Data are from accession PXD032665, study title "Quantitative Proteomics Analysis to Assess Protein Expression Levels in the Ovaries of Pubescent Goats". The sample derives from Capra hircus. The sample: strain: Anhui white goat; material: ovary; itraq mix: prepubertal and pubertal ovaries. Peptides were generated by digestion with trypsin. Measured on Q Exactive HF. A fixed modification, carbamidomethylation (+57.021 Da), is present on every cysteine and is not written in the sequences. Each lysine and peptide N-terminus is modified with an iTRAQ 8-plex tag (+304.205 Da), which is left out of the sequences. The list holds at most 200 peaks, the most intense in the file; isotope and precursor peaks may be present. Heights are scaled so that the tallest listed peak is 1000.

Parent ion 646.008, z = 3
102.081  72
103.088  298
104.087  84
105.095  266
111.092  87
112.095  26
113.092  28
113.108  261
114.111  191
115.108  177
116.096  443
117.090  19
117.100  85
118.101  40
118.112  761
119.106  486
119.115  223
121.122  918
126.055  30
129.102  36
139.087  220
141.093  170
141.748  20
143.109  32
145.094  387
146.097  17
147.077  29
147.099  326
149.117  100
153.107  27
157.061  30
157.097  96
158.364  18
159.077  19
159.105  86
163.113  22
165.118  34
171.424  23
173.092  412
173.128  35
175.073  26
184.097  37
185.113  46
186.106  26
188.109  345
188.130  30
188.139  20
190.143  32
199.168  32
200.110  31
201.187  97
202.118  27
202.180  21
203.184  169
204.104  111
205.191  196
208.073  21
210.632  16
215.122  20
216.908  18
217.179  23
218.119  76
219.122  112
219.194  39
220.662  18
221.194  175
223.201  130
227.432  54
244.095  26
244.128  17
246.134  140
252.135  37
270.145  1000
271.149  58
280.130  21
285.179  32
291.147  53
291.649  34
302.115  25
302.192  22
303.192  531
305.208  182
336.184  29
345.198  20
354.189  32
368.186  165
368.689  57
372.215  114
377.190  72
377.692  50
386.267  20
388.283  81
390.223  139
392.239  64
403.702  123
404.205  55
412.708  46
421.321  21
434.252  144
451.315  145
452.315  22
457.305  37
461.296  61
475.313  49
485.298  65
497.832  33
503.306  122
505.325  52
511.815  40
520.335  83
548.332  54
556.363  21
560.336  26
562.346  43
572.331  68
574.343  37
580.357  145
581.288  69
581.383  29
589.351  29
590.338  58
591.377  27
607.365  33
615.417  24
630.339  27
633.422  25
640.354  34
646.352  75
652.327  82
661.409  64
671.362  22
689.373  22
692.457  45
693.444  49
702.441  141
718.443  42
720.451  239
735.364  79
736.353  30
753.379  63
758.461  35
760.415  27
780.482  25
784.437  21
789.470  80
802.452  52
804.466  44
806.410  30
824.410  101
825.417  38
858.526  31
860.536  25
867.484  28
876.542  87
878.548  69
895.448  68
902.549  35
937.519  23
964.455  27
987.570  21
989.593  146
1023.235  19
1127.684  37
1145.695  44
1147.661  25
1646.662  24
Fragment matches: 451.315 is y(1) +K | 580.357 is y(2) +E | 693.444 is y(3) +L | 780.482 is y(4) +S | 434.252 is b(1) +E | 581.288 is b(2) +M(+15.99) | 652.327 is b(3) +A | 753.379 is b(4) +T | 824.410 is b(5) +A | 895.448 is b(6) +A | 562.346 is y(2)-H2O | 937.519 is y(6)-NH3 | 689.373 is b(4)-CH4SO | 735.364 is b(4)-H2O | 760.415 is b(5)-CH4SO | 806.410 is b(5)-H2O | 964.455 is b(7)-H2O | 113.108 is tag reporter | 114.111 is tag reporter | 115.108 is tag reporter | 118.101 is tag reporter | 118.112 is tag reporter | 119.106 is tag reporter | 119.115 is tag reporter | 121.122 is tag reporter | 452.315 is y(1) iso1 | 825.417 is b(5) iso1
Candidates, best first: {"EM(+15.99)ATAASSSSLEK": "90%"}
Elemental formula: C66[13C]14H138N20[15N]2O30S | Theoretical neutral mass: 1935.0080 Da | Share of listed intensity explained: 27% | Cleavages seen: 10 of 12 | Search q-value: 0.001